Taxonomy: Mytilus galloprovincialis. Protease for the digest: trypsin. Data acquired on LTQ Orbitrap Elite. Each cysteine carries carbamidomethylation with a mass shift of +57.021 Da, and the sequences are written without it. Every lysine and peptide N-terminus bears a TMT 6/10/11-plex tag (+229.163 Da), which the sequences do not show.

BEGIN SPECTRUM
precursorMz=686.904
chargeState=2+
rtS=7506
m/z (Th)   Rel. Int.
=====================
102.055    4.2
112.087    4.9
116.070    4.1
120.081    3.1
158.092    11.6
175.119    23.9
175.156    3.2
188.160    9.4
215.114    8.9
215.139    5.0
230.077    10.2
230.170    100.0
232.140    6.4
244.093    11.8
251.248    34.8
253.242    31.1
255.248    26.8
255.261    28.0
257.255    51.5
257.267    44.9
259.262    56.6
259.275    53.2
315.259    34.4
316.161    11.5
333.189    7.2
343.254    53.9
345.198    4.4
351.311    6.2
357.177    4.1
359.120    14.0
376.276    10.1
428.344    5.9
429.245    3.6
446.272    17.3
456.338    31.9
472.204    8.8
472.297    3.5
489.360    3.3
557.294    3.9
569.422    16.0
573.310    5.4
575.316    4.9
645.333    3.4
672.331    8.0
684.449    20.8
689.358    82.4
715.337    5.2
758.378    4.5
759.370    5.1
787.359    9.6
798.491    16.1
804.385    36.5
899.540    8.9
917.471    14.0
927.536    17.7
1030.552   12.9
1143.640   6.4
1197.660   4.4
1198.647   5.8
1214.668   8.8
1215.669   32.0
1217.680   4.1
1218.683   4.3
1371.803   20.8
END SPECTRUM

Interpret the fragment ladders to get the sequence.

From precursor m/z 686.904 and charge 2+, the neutral mass comes to 1371.793 Da.

y series, reading in from the C-terminus, initial value water plus a proton (19.018):
y1 175.119: +156.101 = R
y2 232.140: +57.021 = G
y3 333.189: +101.049 = T
y4 446.272: +113.083 = L/I
y5 575.316: +129.044 = E
y6 689.358: +114.042 = N
y7 804.385: +115.027 = possibly D
y8 917.471: +113.086 = L/I
y9 1030.552: +113.081 = L/I
What remains between the final y ion and the whole peptide (MH+)? 342.25 = L/I with the terminal +229.16

b series, reading in from the N-terminus, initial value a proton (1.007):
b1 343.254: +342.247 = L/I with the terminal +229.16
b2 456.338: +113.084 = L/I
b3 569.422: +113.084 = L/I
b4 684.449: +115.027 = possibly D
b5 798.491: +114.042 = N
b6 927.536: +129.045 = E

Partial sequence: LLL(115.027 Da)NELTGR. Any L could be I.

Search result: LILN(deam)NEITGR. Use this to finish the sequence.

N(deam) weighs 115.027, for the gap of 115.027.
Whole peptide: calculated 1371.792 Da, measured 1371.793.

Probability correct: 99%
Explained peaks: imm. E (102.055); imm. R-17 (112.087); y1-17 (158.092); y1 (175.119); y2-17 (215.114); int IT (215.139); int N(deam)N (230.077); whole tag (230.170); y2 (232.140); int NE (244.093); a1 (315.259); y3-17 (316.161); y3 (333.189); b1 (343.254); int NEI (357.177); int N(deam)NE (359.120); a2 (428.344); y4-17 (429.245); y4 (446.272); b2 (456.338); int LN(deam)NE (472.204); b3 (569.422); y5 (575.316); y6-17 (672.331); b4 (684.449); y6 (689.358); y7-17 (787.359); b5 (798.491); y7 (804.385); a6 (899.540); y8 (917.471); b6 (927.536); y9 (1030.552)